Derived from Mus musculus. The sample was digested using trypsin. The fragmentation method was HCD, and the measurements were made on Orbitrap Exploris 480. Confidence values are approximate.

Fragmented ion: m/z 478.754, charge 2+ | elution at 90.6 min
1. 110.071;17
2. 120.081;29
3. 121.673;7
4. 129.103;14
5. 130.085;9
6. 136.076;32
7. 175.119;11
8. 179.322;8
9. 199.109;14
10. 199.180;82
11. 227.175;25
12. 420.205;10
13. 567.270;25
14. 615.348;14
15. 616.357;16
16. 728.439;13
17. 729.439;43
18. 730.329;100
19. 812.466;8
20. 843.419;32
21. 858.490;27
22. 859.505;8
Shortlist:
1. LLYFNMR, 99%
Modifications: none
Bond coverage: 5 of 6
Measured neutral mass: 955.493 Da
Peak identities:
immonium F	120.08
immonium Y	136.08
y1	175.12
a2	199.18
b2	227.18
y3	420.21
y4	567.27
y5	730.33
y6	843.42